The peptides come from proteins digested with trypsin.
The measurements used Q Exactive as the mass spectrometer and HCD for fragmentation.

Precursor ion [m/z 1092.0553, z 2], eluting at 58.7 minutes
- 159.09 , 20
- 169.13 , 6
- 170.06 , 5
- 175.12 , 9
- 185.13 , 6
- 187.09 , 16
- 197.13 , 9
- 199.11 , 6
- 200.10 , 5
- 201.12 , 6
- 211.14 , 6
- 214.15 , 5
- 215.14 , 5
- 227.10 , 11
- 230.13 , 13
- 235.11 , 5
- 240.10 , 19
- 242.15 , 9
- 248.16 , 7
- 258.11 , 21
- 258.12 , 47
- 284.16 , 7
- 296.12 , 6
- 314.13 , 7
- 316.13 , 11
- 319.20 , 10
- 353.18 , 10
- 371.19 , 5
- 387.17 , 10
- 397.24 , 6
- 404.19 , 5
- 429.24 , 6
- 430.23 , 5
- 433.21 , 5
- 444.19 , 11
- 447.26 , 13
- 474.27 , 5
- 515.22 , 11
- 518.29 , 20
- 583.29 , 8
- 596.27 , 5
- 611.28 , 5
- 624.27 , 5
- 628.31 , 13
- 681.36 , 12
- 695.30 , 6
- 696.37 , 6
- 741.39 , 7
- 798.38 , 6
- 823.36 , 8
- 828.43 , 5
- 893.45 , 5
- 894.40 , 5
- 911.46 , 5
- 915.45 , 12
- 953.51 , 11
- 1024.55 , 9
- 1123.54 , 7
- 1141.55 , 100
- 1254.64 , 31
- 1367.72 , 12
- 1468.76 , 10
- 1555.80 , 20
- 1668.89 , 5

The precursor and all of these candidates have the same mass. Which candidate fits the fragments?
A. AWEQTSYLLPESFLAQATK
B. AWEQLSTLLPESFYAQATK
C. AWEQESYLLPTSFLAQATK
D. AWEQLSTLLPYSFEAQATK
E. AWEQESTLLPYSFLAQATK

Selected: B, AWEQLSTLLPESFYAQATK. b and y ions matched: 8 for A, 17 for B, 8 for C, 14 for D and 8 for E.

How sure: 0.99
Peaks accounted for: imm. W 159.09; TL-H2O internal 197.13; PE-CO internal 199.11; AQ internal 200.10; LS internal 201.12; LP internal 211.14; QL-CO internal 214.15; TL internal 215.14; PE internal 227.10; a2 230.13; SF internal 235.11; EQ-H2O internal 240.10; QL internal 242.15; y2 248.16; EQ internal 258.11; b2 258.12; PES-H2O internal 296.12; PES internal 314.13; WE internal 316.13; y3 319.20; EQL-H2O internal 353.18; EQL internal 371.19; b3 387.17; y4-H2O 429.24; y4-NH3 430.23; WEQ internal 444.19; y4 447.26; b4 515.22; y5 518.29; b5-NH3 611.28; PESFY internal 624.27; b5 628.31; y6 681.36; PESFYA internal 695.30; b7-H2O 798.38; y7 828.43; b8-H2O 911.46; y8 915.45; b9-H2O 1024.55; y10-H2O 1123.54; y10 1141.55; y11 1254.64; y12 1367.72; y13 1468.76; y14 1555.80; y15 1668.89